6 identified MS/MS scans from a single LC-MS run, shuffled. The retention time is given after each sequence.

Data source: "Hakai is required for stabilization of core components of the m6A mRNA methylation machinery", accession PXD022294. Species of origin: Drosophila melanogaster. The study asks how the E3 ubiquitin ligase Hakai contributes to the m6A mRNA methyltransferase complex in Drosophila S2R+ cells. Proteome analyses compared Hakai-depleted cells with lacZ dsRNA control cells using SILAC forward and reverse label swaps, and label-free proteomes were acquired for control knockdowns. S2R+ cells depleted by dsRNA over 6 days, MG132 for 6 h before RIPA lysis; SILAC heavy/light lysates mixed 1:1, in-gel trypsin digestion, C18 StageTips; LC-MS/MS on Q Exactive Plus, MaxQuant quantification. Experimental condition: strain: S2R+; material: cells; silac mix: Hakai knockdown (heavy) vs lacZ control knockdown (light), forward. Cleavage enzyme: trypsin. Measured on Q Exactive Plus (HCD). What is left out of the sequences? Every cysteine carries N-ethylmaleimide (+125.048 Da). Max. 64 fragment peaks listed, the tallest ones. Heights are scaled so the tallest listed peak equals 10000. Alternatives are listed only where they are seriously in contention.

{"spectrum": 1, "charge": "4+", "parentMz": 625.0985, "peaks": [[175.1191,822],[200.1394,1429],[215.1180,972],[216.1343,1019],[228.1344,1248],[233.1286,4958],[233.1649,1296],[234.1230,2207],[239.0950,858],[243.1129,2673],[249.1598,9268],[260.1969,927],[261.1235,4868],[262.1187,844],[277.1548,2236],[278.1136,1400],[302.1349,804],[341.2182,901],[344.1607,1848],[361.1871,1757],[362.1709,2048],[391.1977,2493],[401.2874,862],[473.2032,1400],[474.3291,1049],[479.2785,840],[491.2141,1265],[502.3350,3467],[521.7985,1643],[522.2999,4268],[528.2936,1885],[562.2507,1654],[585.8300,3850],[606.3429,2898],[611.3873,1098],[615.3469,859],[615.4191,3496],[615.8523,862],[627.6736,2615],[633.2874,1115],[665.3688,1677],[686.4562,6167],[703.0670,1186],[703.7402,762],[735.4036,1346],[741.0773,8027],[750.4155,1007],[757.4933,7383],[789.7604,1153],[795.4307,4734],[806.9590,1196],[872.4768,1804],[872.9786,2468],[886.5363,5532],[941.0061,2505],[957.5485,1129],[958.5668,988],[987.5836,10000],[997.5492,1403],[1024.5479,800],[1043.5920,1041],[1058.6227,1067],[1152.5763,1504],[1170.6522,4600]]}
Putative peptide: LYNLLHMLNSKPDSLFHTLLK [firm]
Explained peaks:
| m/z | ion |
|---|---|
| 260.20 | y(2) |
| 474.33 | y(4) |
| 611.39 | y(5) |
| 958.57 | y(8) |
| 1170.65 | y(10) |
| 585.83 | y(10)++ |
| 750.42 | y(13)++ |
| 806.96 | y(14)++ |
| 872.48 | y(15)++ |
| 941.01 | y(16)++ |
| 627.67 | y(16)+++ |
| 997.55 | y(17)++ |
| 665.37 | y(17)+++ |
| 703.07 | y(18)+++ |
| 741.08 | y(19)+++ |
| 795.43 | y(20)+++ |
| 277.15 | b(2) |
| 391.20 | b(3) |
| 528.29 | y(9)-H2O++ |
| 249.16 | a(2) |
| 341.22 | int NLL |
| 872.98 | y(15)++ 13C |
tR = 149.6 min

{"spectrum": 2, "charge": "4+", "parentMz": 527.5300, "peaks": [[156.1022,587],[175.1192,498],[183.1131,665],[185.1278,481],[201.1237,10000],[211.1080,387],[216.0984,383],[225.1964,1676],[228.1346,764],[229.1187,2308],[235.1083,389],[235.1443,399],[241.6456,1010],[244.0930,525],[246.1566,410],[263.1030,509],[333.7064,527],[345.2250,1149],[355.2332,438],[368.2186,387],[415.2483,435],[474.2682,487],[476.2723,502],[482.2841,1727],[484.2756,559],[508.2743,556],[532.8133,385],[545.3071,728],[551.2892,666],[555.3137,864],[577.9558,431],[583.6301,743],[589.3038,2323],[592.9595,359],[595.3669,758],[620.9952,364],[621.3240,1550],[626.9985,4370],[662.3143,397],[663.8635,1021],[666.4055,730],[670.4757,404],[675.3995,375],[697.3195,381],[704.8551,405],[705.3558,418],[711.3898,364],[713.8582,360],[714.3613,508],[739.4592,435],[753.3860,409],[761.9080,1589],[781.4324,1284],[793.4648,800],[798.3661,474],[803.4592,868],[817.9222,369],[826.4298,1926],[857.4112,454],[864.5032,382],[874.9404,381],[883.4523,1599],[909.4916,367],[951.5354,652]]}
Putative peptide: DILNETERNLQDALHVAR [firm]
Explained peaks:
| m/z | ion |
|---|---|
| 175.12 | y(1) |
| 246.16 | y(2) |
| 345.23 | y(3) |
| 482.28 | y(4) |
| 241.65 | y(4)++ |
| 595.37 | y(5) |
| 666.41 | y(6) |
| 333.71 | y(6)++ |
| 781.43 | y(7) |
| 909.49 | y(8) |
| 711.39 | y(12)++ |
| 761.91 | y(13)++ |
| 508.27 | y(13)+++ |
| 826.43 | y(14)++ |
| 551.29 | y(14)+++ |
| 883.45 | y(15)++ |
| 589.30 | y(15)+++ |
| 627.00 | y(16)+++ |
| 229.12 | b(2) |
| 621.32 | b(16)+++ |
| 817.92 | y(14)-NH3++ |
| 874.94 | y(15)-NH3++ |
| 211.11 | b(2)-H2O |
| 201.12 | a(2) |
| 185.13 | int AL |
| 216.10 | int NE-CO |
| 228.13 | int LN |
| 244.09 | int NE |
tR = 133.0 min

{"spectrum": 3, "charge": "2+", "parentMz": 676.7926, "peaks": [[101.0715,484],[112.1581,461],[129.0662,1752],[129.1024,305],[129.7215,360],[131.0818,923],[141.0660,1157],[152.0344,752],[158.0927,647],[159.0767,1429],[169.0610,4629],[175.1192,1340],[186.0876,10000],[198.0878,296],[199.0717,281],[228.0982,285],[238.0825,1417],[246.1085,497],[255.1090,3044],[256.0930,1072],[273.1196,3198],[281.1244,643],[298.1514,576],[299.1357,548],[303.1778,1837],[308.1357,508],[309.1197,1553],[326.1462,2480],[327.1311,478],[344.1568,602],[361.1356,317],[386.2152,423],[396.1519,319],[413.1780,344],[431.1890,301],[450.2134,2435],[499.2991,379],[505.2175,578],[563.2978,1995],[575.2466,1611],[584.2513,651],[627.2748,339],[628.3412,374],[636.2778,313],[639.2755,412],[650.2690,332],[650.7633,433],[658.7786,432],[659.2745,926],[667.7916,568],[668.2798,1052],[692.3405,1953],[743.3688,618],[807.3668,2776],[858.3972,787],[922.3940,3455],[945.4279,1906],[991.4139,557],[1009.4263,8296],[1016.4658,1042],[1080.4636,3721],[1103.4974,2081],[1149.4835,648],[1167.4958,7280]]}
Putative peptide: GQSASDDELM[Oxidation]QR [firm]
Explained peaks:
| m/z | ion |
|---|---|
| 175.12 | y(1) |
| 303.18 | y(2) |
| 450.21 | y(3) |
| 563.30 | y(4) |
| 692.34 | y(5) |
| 807.37 | y(6) |
| 922.39 | y(7) |
| 1009.43 | y(8) |
| 505.22 | y(8)++ |
| 1080.46 | y(9) |
| 1167.50 | y(10) |
| 584.25 | y(10)++ |
| 186.09 | b(2) |
| 273.12 | b(3) |
| 344.16 | b(4) |
| 431.19 | b(5) |
| 386.22 | y(3)-CH4SO |
| 499.30 | y(4)-CH4SO |
| 628.34 | y(5)-CH4SO |
| 743.37 | y(6)-CH4SO |
| 858.40 | y(7)-CH4SO |
| 945.43 | y(8)-CH4SO |
| 991.41 | y(8)-H2O |
| 1016.47 | y(9)-CH4SO |
| 1103.50 | y(10)-CH4SO |
| 1149.48 | y(10)-H2O |
| 575.25 | y(10)-H2O++ |
| 639.28 | y(11)-H2O++ |
| 169.06 | b(2)-NH3 |
| 255.11 | b(3)-H2O |
| 256.09 | b(3)-NH3 |
| 326.15 | b(4)-H2O |
| 327.13 | b(4)-NH3 |
| 413.18 | b(5)-H2O |
| 158.09 | a(2) |
| 667.79 | parent-H2O++ |
| 668.28 | parent-NH3++ |
| 131.08 | int SA-CO |
| 141.07 | int SA-H2O |
| 159.08 | int SA |
| 228.10 | int SAS-H2O |
| 246.11 | int SAS |
| 361.14 | int SASD |
| 101.07 | imm Q |
tR = 24.5 min

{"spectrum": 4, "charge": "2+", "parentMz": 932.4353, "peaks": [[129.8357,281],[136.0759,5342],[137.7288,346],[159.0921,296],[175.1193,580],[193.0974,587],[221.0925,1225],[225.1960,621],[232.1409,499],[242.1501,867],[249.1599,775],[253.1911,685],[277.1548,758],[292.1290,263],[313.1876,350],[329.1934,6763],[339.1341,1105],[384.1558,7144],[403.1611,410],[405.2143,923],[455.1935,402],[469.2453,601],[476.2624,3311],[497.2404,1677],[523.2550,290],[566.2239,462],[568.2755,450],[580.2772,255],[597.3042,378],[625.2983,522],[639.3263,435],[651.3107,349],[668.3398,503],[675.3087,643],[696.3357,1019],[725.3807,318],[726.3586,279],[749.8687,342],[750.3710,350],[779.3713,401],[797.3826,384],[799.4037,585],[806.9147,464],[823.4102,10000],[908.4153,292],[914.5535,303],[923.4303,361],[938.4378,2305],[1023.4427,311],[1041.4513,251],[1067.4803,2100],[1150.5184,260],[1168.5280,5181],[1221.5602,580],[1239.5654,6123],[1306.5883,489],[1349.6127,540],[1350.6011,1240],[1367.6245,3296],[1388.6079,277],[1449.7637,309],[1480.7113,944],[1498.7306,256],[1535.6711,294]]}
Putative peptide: GYYLQATEDPSYFPGR [firm]
Explained peaks:
| m/z | ion |
|---|---|
| 175.12 | y(1) |
| 232.14 | y(2) |
| 329.19 | y(3) |
| 476.26 | y(4) |
| 639.33 | y(5) |
| 726.36 | y(6) |
| 823.41 | y(7) |
| 938.44 | y(8) |
| 1067.48 | y(9) |
| 1168.53 | y(10) |
| 1239.57 | y(11) |
| 1367.62 | y(12) |
| 1480.71 | y(13) |
| 221.09 | b(2) |
| 384.16 | b(3) |
| 497.24 | b(4) |
| 625.30 | b(5) |
| 696.34 | b(6) |
| 797.38 | b(7) |
| 1041.45 | b(9) |
| 1388.61 | b(12) |
| 1535.67 | b(13) |
| 1150.52 | y(10)-H2O |
| 1221.56 | y(11)-H2O |
| 1349.61 | y(12)-H2O |
| 1350.60 | y(12)-NH3 |
| 675.31 | y(12)-H2O++ |
| 779.37 | b(7)-H2O |
| 908.42 | b(8)-H2O |
| 1023.44 | b(9)-H2O |
| 193.10 | a(2) |
| 469.25 | a(4) |
| 597.30 | a(5) |
| 668.34 | a(6) |
| 923.43 | parent-H2O++ |
| 242.15 | int LQ |
| 249.16 | int YL-CO |
| 277.15 | int YL |
| 313.19 | int LQA |
| 405.21 | int YLQ |
| 568.28 | int YYLQ |
| 136.08 | imm Y |
tR = 103.2 min

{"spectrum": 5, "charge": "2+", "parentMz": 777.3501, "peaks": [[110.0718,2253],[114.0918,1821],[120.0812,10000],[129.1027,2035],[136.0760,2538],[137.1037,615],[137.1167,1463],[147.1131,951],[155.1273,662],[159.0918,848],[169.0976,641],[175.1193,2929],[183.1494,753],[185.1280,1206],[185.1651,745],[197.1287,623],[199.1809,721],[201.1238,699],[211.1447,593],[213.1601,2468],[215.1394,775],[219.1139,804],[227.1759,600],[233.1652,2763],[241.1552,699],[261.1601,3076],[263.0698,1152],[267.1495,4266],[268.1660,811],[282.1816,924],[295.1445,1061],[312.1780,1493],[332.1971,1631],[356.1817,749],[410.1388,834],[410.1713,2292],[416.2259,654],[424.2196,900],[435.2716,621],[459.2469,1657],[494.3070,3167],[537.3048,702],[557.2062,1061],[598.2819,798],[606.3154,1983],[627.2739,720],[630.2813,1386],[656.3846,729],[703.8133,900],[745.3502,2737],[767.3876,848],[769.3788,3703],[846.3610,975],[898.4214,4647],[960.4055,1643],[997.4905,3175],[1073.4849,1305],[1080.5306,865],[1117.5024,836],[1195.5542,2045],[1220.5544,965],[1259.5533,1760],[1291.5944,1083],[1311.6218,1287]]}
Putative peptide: FFDM[Oxidation]VEYFFHR [firm]
Explained peaks:
| m/z | ion |
|---|---|
| 175.12 | y(1) |
| 312.18 | y(2) |
| 459.25 | y(3) |
| 606.32 | y(4) |
| 769.38 | y(5) |
| 898.42 | y(6) |
| 997.49 | y(7) |
| 1259.55 | y(9) |
| 630.28 | y(9)++ |
| 703.81 | y(10)++ |
| 295.14 | b(2) |
| 410.17 | b(3) |
| 557.21 | b(4) |
| 1080.53 | y(8)-CH4SO |
| 1195.55 | y(9)-CH4SO |
| 598.28 | y(9)-CH4SO++ |
| 267.15 | a(2) |
| 745.35 | parent-CH4SO++ |
| 263.07 | int DM[Oxidation] |
| 410.14 | int FDM[Oxidation] |
| 110.07 | imm H |
| 120.08 | imm F |
| 136.08 | imm Y |
tR = 129.3 min

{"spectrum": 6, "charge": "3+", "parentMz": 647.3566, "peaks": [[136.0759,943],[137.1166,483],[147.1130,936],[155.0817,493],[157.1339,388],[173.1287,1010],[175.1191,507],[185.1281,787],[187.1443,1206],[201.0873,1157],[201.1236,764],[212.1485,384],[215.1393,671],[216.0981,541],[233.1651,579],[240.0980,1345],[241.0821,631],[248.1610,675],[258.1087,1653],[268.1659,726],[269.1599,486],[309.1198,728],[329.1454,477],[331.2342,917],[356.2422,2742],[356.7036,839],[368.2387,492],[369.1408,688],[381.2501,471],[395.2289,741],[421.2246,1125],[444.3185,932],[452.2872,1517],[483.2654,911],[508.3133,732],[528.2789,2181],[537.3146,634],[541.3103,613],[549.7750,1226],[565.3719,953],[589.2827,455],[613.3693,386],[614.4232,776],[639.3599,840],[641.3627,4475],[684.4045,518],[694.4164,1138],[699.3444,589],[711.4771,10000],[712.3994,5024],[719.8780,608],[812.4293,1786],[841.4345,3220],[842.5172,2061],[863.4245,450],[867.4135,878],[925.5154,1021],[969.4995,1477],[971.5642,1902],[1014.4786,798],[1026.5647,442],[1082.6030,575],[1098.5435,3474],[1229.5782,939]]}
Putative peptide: REIEIAEQEMPGIIALK [firm]
Explained peaks:
| m/z | ion |
|---|---|
| 147.11 | y(1) |
| 331.23 | y(3) |
| 444.32 | y(4) |
| 614.42 | y(6) |
| 711.48 | y(7) |
| 356.24 | y(7)++ |
| 842.52 | y(8) |
| 971.56 | y(9) |
| 528.28 | b(4) |
| 641.36 | b(5) |
| 712.40 | b(6) |
| 356.70 | b(6)++ |
| 841.43 | b(7) |
| 421.22 | b(7)++ |
| 969.50 | b(8) |
| 1098.54 | b(9) |
| 549.78 | b(9)++ |
| 1229.58 | b(10) |
| 541.31 | y(10)-H2O++ |
| 613.37 | a(5) |
| 684.40 | a(6) |
| 155.08 | int PG |
| 157.13 | int IA-CO |
| 185.13 | int IA |
| 201.09 | int AE |
| 240.10 | int EQ-H2O |
| 258.11 | int EQ |
| 268.17 | int PGI |
| 329.15 | int AEQ |
| 381.25 | int PGII |
| 452.29 | int PGIIA |
| 565.37 | int PGIIAL |
tR = 114.9 min